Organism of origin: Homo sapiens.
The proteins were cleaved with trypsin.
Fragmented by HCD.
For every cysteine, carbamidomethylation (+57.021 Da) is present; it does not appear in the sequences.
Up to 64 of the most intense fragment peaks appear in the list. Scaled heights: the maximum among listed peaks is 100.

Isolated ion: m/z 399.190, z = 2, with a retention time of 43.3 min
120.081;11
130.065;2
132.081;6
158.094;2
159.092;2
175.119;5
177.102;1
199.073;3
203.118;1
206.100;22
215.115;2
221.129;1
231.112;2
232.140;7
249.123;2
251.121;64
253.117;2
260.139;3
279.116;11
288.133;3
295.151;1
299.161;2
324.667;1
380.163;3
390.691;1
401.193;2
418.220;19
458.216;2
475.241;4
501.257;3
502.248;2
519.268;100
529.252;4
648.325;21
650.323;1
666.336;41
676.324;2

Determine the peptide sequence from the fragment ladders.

The uncharged mass of the precursor at m/z 399.190 (2+) is 796.365 Da.

y series, read from the C-terminus, starting from water plus a proton (19.018):
y1 175.119: +156.101 = R
y2 232.140: +57.021 = G
y3 418.220: +186.080 = W
y4 519.268: +101.048 = T
y5 666.336: +147.068 = F
Beyond the last y ion, up to the whole peptide (MH+): 131.04 = M

Reading from the N-terminal end, the b series starts at a proton (1.007):
b2 279.116: +278.109 = a gap consistent with D + Y, or F + M
b3 380.163: +101.047 = T
Between the last b ion and the whole peptide (MH+ - H2O): 399.20 = a stretch of undetermined residues

Match: MFTWGR, calculated mass 796.369 Da.

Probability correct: 99%
Assignments: 120.081 (immonium F) | 158.094 (y(1)-17) | 159.092 (immonium W) | 175.119 (y(1)) | 215.115 (y(2)-17) | 221.129 (int(FT-28)) | 231.112 (int(FT-18)) | 232.140 (y(2)) | 249.123 (int(FT)) | 251.121 (a(2)) | 260.139 (y(4)^2) | 279.116 (b(2)) | 288.133 (int(TW)) | 324.667 (y(5)-18^2) | 380.163 (b(3)) | 401.193 (y(3)-17) | 418.220 (y(3)) | 501.257 (y(4)-18) | 519.268 (y(4)) | 648.325 (y(5)-18) | 666.336 (y(5))